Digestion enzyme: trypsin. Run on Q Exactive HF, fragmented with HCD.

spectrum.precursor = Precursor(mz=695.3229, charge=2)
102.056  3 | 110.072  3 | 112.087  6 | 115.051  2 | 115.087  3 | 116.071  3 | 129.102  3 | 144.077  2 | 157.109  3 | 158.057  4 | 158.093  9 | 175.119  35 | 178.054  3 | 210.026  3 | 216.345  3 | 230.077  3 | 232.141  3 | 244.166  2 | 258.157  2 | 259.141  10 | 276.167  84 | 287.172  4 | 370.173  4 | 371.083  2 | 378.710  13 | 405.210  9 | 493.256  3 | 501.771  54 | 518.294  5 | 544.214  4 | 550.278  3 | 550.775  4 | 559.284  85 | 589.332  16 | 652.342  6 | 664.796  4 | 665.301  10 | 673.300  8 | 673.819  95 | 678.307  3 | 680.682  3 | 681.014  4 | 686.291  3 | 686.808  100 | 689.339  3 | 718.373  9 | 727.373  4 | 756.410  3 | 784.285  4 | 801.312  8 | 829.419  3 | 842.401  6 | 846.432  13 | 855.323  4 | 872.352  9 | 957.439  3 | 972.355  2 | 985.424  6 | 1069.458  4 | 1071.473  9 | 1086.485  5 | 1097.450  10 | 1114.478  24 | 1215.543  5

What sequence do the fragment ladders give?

The neutral mass is 1388.631 Da for the 2+ precursor at m/z 695.3229.

y ions: C-terminus first, starting mass water plus a proton (19.018):
y1 175.119: +156.101 = R
y2 276.167: +101.048 = T
y3 405.210: +129.043 = E
y4 518.294: +113.084 = L/I
y5 589.332: +71.038 = A
y6 718.373: +129.041 = E
y7 846.432: +128.059 = Q
Remainder from the last y ion to MH+: 543.21 = an unresolved gap

b series from the N-terminal end, starting value H+ (1.007):
b1 158.057: +157.050 = N with the terminal +43.01
b? 544.214: +386.157 = an unresolved gap
b? 801.312: +257.098 = maybe A + W, or C(+57.02) + P, or E + Q; order not shown
b? 872.352: +71.040 = A
b? 1114.478: +242.126 = maybe E + L/I, or K + N; order not shown
Going from the last b ion to the whole peptide (MH+ minus water): 257.15 = maybe E + K, or R + T; order not shown

Partial sequence: (carb)-N[386.157]QEALETR. I and L are not distinguished.

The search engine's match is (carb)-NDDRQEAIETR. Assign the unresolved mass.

- DDR: calculated 386.155, observed 386.157
The peptide's calculated mass is 1388.628 Da.

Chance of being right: 85%
Peak identities: imm(E) (102.056), imm(R-NH3) (112.087), y1-H2O (157.109), b1 (158.057), y1-NH3 (158.093), y1 (175.119), y2-H2O (258.157), y2-NH3 (259.141), y2 (276.167), b3-NH3 (371.083), y3 (405.210), y8-NH3^2 (493.256), y8^2 (501.771), y4 (518.294), b4 (544.214), y9-H2O^2 (550.278), y9-NH3^2 (550.775), y9^2 (559.284), y5 (589.332), parent-NH3^2 (686.808), y6 (718.373), b6-NH3 (784.285), b6 (801.312), y7 (846.432), b7-NH3 (855.323), b7 (872.352), a9 (1086.485), b9-NH3 (1097.450), b9 (1114.478)